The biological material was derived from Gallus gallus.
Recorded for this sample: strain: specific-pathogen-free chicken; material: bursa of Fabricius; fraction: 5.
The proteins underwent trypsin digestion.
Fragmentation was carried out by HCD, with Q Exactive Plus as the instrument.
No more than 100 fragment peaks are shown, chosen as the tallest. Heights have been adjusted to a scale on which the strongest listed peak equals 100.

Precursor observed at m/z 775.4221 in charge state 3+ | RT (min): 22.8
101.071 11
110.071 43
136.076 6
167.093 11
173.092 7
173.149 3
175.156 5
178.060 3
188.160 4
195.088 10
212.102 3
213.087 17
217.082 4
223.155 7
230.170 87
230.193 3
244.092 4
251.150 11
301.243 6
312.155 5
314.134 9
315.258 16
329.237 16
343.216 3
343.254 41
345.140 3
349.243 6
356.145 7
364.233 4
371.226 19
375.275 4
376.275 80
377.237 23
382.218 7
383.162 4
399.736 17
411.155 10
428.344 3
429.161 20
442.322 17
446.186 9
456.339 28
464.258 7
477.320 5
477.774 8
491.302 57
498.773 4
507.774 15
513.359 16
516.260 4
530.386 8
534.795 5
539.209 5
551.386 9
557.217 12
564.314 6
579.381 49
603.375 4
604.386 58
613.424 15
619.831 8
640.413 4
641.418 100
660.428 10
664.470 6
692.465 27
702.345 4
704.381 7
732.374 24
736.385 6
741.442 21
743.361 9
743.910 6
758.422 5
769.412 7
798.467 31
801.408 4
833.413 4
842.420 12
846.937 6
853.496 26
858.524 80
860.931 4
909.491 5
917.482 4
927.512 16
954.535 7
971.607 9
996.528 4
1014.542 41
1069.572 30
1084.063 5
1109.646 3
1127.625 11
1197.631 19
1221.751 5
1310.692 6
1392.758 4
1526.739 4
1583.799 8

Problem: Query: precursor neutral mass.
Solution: Result 2323.244 Da; calc: (m/z − 1.00728) × 3.

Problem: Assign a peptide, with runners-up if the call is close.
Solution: [TMT6plex]-LIGQPDTDQLSEGHLDK[TMT6plex]
Posterior probability: 99%

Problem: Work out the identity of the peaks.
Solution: y1 376.275, y2 491.302, y3 604.386, y4 741.442, y4^2+ 371.226, y5 798.467, y5^2+ 399.736, y6 927.512, y6^2+ 464.258, y7 1014.542, y7^2+ 507.774, y8 1127.625, y8^2+ 564.314, y11^2+ 736.385, y13^2+ 842.420, b1 343.254, b2 456.339, b3 513.359, b4 641.418, b6 853.496, b8 1069.572, b9 1197.631, b13 1583.799, b14^2+ 860.931, b15^2+ 917.482, y6-H2O 909.491, y7-H2O 996.528, y7-H2O^2+ 498.773, y9-NH3^2+ 619.831, y13-H2O^2+ 833.413, a1 315.258, a2 428.344, a4 613.424, precursor-H2O^3+ 769.412, int. GH-CO 167.093, int. GH 195.088, int. PD 213.087, int. DT 217.082, int. HL-CO 223.155, int. DQ 244.092, int. HL 251.150, int. PDT 314.134, int. TDQ 345.140, int. PDTD 429.161, int. PDTDQ 557.217, immonium Q 101.071, immonium H 110.071, tag ion 230.170

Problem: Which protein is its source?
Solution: Poly(ADP-ribose) polymerase family member 9 (PARP9, A0A8V0ZDQ8), residues 597 to 613.